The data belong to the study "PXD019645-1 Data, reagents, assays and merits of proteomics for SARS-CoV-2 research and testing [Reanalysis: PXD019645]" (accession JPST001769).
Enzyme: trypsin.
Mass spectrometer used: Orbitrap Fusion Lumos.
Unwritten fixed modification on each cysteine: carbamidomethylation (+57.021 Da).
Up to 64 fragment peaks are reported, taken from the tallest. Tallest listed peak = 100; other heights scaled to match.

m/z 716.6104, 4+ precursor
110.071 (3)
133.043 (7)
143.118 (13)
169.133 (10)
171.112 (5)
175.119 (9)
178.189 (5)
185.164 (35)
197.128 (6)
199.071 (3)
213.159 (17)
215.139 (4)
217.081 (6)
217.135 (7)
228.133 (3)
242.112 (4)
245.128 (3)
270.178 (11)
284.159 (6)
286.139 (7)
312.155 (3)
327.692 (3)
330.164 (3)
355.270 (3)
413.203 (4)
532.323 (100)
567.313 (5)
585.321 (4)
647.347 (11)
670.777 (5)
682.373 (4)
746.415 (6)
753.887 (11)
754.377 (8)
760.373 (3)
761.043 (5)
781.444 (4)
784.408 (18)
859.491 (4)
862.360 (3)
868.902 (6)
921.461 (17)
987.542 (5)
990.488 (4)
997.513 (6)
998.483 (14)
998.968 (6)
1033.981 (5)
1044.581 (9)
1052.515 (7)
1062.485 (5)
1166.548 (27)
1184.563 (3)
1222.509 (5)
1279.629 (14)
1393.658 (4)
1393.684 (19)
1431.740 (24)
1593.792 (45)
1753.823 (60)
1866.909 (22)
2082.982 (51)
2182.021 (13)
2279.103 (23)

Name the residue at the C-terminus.
R = arginine.

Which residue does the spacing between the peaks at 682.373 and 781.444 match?
For a gap of 99.071, the match is valine (V), with residue mass 99.068.

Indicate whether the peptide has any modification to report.
No, nothing to report.

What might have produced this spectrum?
VLGIDSPVSELCSLNINMHHDPFLR
Confidence in the match: 99%

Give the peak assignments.
532.323 y4
1753.823 y14
2082.982 y17
1593.792 y13
185.164 a2
1166.548 y9
2279.103 y19
1866.909 y15
1393.684 y11
784.408 y6
213.159 b2
921.461 y7
998.483 y16++
1279.629 y10
2182.021 y18
143.118 internal LG-CO
753.887 y12++
270.178 b3
647.347 y5
169.133 internal PV-CO
175.119 y1
133.043 imm C(cam)
1052.515 y8
286.139 internal GID
217.135 internal PF-CO
997.513 b10
217.081 internal SE
868.902 y14-NH3++
284.159 internal SPV
197.128 internal PV
171.112 internal LG
567.313 b6-H2O
682.373 b7
781.444 b8
413.203 internal IDSP
585.321 b6
228.133 internal LN
760.373 y19+++
110.071 imm H
199.071 internal SE-H2O
330.164 internal SEL
312.155 internal SEL-H2O
245.128 internal PF